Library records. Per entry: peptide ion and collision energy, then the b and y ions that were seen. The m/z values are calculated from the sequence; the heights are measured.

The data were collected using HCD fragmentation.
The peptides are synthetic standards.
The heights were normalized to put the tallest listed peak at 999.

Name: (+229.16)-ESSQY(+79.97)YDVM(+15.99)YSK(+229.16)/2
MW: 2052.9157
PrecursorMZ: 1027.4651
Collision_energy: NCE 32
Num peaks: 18
359.213 999 b1
376.276 629 y1
446.245 549 b2
463.308 659 y2
533.277 310 b3
626.371 519 y3
661.335 370 b4
773.406 220 y4
872.475 410 y5
904.365 320 b5
1067.428 170 b6
1150.565 90 y7
1182.455 809 b7
1281.524 290 b8
1393.595 60 y8
1428.559 60 b9
1608.685 60 y10
1695.718 60 y11

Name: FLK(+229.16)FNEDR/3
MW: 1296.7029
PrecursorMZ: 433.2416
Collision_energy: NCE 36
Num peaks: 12
175.119 999 y1
261.160 90 b2
290.146 410 y2
309.712 30 b3²⁺
419.188 190 y3
519.282 899 y6²⁺
533.231 370 y4
562.303 20 b7²⁺
575.825 290 y7²⁺
618.418 190 b3
680.300 470 y5
765.486 10 b4

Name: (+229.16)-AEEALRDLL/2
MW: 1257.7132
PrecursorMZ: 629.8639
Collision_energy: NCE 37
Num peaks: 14
132.102 60 y1
245.186 60 y2
301.207 200 b1
430.250 270 b2
450.261 260 b6²⁺
507.775 999 b7²⁺
516.314 60 y4
559.292 599 b3
564.317 150 b8²⁺
629.398 70 y5
700.435 370 y6
743.414 519 b5
829.478 260 y7
958.520 240 y8

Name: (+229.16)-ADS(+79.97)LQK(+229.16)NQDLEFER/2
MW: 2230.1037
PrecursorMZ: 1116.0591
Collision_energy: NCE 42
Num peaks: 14
175.119 859 y1
301.207 300 b1
304.162 100 y2
416.234 839 b2
451.230 480 y3
580.273 110 y4
693.357 999 y5
712.371 40 b8²⁺
808.384 80 y6
824.946 20 y11²⁺
826.426 20 b10²⁺
936.442 40 y7
1050.485 70 y8
1407.743 20 y9

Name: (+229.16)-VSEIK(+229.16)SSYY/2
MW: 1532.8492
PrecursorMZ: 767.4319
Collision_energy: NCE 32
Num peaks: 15
329.239 689 b1
345.145 60 y2
416.271 190 b2
508.331 559 b5²⁺
545.313 559 b3
551.847 430 b6²⁺
595.363 949 b7²⁺
658.397 330 b4
676.895 999 b8²⁺
876.466 460 y5
989.551 360 y6
1015.655 50 b5
1102.687 30 b6
1118.593 150 y7
1205.625 989 y8

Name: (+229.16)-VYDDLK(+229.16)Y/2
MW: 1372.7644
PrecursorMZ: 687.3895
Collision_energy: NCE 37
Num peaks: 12
329.239 470 b1
384.229 20 y4²⁺
492.302 200 b2
539.339 290 y2
596.853 170 b6²⁺
607.329 529 b3
652.423 649 y3
722.356 999 b4
767.450 440 y4
835.440 210 b5
882.477 240 y5
1045.540 529 y6